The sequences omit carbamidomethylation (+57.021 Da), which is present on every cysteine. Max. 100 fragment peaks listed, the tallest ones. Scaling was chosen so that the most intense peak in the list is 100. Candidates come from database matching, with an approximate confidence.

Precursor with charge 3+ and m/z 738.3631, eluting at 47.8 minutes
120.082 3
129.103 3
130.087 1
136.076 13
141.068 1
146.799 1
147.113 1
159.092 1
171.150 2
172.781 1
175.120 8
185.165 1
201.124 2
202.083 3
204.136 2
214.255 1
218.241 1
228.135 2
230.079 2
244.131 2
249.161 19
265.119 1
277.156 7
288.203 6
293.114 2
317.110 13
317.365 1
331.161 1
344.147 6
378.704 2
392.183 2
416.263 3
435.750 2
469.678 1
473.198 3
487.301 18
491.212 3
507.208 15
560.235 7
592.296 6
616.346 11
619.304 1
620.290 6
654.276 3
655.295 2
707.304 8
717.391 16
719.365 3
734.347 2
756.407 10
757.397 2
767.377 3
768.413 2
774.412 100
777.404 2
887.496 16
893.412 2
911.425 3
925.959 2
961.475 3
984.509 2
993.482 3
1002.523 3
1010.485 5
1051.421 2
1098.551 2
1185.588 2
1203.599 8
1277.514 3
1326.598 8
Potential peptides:
* YIDDIFSGVSNDIGTEAQIR (confidence 99%)
Chemical formula: C96H149N25O35 | Monoisotopic mass: 2212.0648 Da | Backbone bonds with an ion: 15 of 19 | From protein: Testis-expressed protein 9 (TEX9, Q8N6V9) | Location: 176-195 | Organism: Homo sapiens
Interpreted peaks:
- F immonium, 120.082
- Y immonium, 136.076
- y1, 175.120
- int. SN, 202.083
- int. ND, 230.079
- int. SGV, 244.131
- a2, 249.161
- b2, 277.156
- y2, 288.203
- int. SND, 317.110
- int. SGVS, 331.161
- int. IDD, 344.147
- y7-18(2+), 378.704
- b3, 392.183
- y3, 416.263
- y4, 487.301
- int. DDIF, 491.212
- b4, 507.208
- a5, 592.296
- y5, 616.346
- b5, 620.290
- y6, 717.391
- y7-18, 756.407
- y7, 774.412
- y8, 887.496
- b8-18, 893.412
- b8, 911.425
- y9-18, 984.509
- y9, 1002.523
- b9, 1010.485
- y10-18, 1098.551
- y11-18, 1185.588
- y11, 1203.599
- b12, 1326.598

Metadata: Organism(s): Homo sapiens. Fragmentation type: HCD.